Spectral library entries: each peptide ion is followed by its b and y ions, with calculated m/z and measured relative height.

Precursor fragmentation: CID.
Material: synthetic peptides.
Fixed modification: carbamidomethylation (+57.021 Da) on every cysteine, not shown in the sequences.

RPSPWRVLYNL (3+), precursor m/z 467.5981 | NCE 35
635.346  100 <b(10)(2+)>; 496.793  62 <b(8)(2+)>; 578.325  47 <b(9)(2+)>; 409.208  23 <y(3)>; 390.717  11 <b(6)(2+)>;
254.161  5 <b(2)>; 246.145  5 <y(2)>; 530.801  5 <y(8)(2+)>; 312.666  3 <b(5)(2+)>; 621.361  3 <y(5)>;
622.843  2 <y(10)(2+)>; 522.292  2 <y(4)>; 438.246  1 <b(4)>; 574.317  1 <y(9)(2+)>; 171.100  1 <b(3)(2+)>;
341.193  1 <b(3)>; 624.325  1 <b(5)>; 132.102  1 <y(1)>; 482.274  1 <y(7)(2+)>; 777.462  1 <y(6)>;
879.495  1 <b(7)>; 963.541  1 <y(7)>; 780.426  1 <b(6)>

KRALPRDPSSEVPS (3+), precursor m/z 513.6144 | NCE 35
668.870  100 <b(12)(2+)>; 203.103  11 <y(2)>; 619.336  3 <b(11)(2+)>; 419.256  2 <b(7)(2+)>; 702.330  1 <y(7)>;
302.171  1 <y(3)>; 717.397  1 <b(13)(2+)>; 837.505  1 <b(7)>; 705.870  1 <y(13)(2+)>; 605.278  1 <y(6)>;
431.214  1 <y(4)>; 554.815  1 <b(10)(2+)>; 566.377  1 <b(5)>; 285.203  1 <b(2)>; 467.783  1 <b(8)(2+)>;
361.743  1 <b(6)(2+)>; 722.478  1 <b(6)>; 817.357  1 <y(8)>; 487.233  1 <y(9)(2+)>; 235.166  1 <b(4)(2+)>;
356.240  1 <b(3)>; 518.246  1 <y(5)>; 1108.622  1 <b(10)>

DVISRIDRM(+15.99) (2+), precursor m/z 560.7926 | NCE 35
503.279  100 <y(8)(2+)>; 799.431  76 <b(7)>; 478.270  47 <b(8)(2+)>; 322.154  33 <y(2)>; 684.404  9 <b(6)>;
215.103  8 <b(2)>; 571.320  5 <b(5)>; 453.745  5 <y(7)(2+)>; 955.532  5 <b(8)>; 437.181  5 <y(3)>;
550.265  4 <y(4)>; 328.187  3 <b(3)>; 397.203  2 <y(6)(2+)>; 166.053  2 <y(1)>; 415.219  1 <b(4)>;
353.687  1 <y(5)(2+)>; 793.398  1 <y(6)>; 400.219  1 <b(7)(2+)>; 706.366  1 <y(5)>; 906.483  1 <y(7)>;
275.636  1 <y(4)(2+)>; 286.164  1 <b(5)(2+)>; 1005.551  1 <y(8)>

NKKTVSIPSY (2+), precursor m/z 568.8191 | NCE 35
366.166  100 <y(3)>; 771.472  95 <b(7)>; 478.282  21 <b(9)(2+)>; 269.113  10 <y(2)>; 894.493  9 <y(8)>;
434.766  8 <b(8)(2+)>; 479.250  6 <y(4)>; 658.388  5 <b(6)>; 243.145  4 <b(2)>; 511.798  3 <y(9)(2+)>;
182.081  3 <y(1)>; 472.288  2 <b(4)>; 955.557  2 <b(9)>; 371.240  2 <b(3)>; 447.750  2 <y(8)(2+)>;
868.525  2 <b(8)>; 665.350  1 <y(6)>; 766.398  1 <y(7)>; 386.240  1 <b(7)(2+)>; 571.356  1 <b(5)>;
286.182  1 <b(5)(2+)>; 1022.588  1 <y(9)>

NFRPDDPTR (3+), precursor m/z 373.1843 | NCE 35
428.717  100 <y(7)(2+)>; 502.251  52 <y(8)(2+)>; 187.113  27 <y(3)(2+)>; 350.667  21 <y(6)(2+)>; 175.119  17 <y(1)>;
262.119  14 <b(2)>; 488.246  9 <y(4)>; 276.167  8 <y(2)>; 244.627  5 <y(4)(2+)>; 315.653  4 <b(5)(2+)>;
418.220  3 <b(3)>; 209.614  3 <b(3)(2+)>; 258.140  2 <b(4)(2+)>; 373.167  2 <b(6)(2+)>; 373.219  2 <y(3)>;
745.326  2 <b(6)>; 700.326  2 <y(6)>; 421.693  1 <b(7)(2+)>; 603.273  1 <y(5)>; 302.140  1 <y(5)(2+)>;
630.299  1 <b(5)>; 472.217  1 <b(8)(2+)>; 515.273  1 <b(4)>

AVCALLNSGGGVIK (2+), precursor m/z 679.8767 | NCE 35
731.405  100 <y(8)>; 844.489  100 <y(9)>; 594.824  88 <y(12)(2+)>; 628.349  75 <b(6)>; 515.265  57 <b(5)>;
1212.641  43 <b(13)>; 617.362  43 <y(7)>; 957.573  36 <y(10)>; 530.330  33 <y(6)>; 1099.556  27 <b(12)>;
1028.610  25 <y(11)>; 829.424  23 <b(8)>; 416.287  21 <y(4)>; 402.181  17 <b(4)>; 473.308  16 <y(5)>;
742.392  15 <b(7)>; 260.197  13 <y(2)>; 644.358  13 <y(13)(2+)>; 331.143  13 <b(3)>; 943.467  8 <b(10)>;
359.265  7 <y(3)>; 1000.488  7 <b(11)>; 1188.641  6 <y(12)>; 886.445  6 <b(9)>; 479.290  2 <y(10)(2+)>;
309.184  1 <y(7)(2+)>; 366.206  1 <y(8)(2+)>; 1287.709  1 <y(13)>

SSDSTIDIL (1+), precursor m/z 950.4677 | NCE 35
819.373  100 <b(8)>; 706.289  23 <b(7)>; 591.262  9 <b(6)>; 478.178  2 <b(5)>; 574.345  1 <y(5)>;
473.297  1 <y(4)>; 377.130  1 <b(4)>; 776.404  1 <y(7)>; 661.377  1 <y(6)>; 290.098  1 <b(3)>;
360.213  1 <y(3)>; 863.436  1 <y(8)>

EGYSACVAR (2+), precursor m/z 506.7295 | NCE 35
246.156  100 <y(2)>; 576.292  75 <y(5)>; 663.324  61 <y(6)>; 345.224  55 <y(3)>; 413.697  42 <y(7)(2+)>;
175.119  32 <y(1)>; 332.166  28 <y(6)(2+)>; 350.135  11 <b(3)>; 826.388  8 <y(7)>; 437.167  6 <b(4)>;
838.340  5 <b(8)>; 767.303  5 <b(7)>; 187.071  3 <b(2)>; 442.208  2 <y(8)(2+)>; 883.409  2 <y(8)>;
668.234  2 <b(6)>; 253.131  1 <y(4)(2+)>

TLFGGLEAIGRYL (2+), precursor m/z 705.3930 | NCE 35
508.288  100 <y(4)>; 1115.621  69 <b(11)>; 902.498  42 <b(9)>; 639.846  42 <b(12)(2+)>; 821.452  41 <y(7)>;
621.372  33 <y(5)>; 1048.579  32 <y(10)>; 1195.647  27 <y(11)>; 295.165  26 <y(2)>; 451.266  24 <y(3)>;
692.409  18 <y(6)>; 789.414  17 <b(8)>; 991.557  11 <y(9)>; 718.377  11 <b(7)>; 959.520  9 <b(10)>;
934.536  8 <y(8)>; 362.207  4 <b(3)>; 215.139  4 <b(2)>; 476.250  4 <b(5)>; 1278.684  3 <b(12)>;
419.229  2 <b(4)>; 654.869  1 <y(12)(2+)>; 346.708  1 <y(6)(2+)>; 496.282  1 <y(9)(2+)>; 467.771  1 <y(8)(2+)>;
411.229  1 <y(7)(2+)>; 1308.731  1 <y(12)>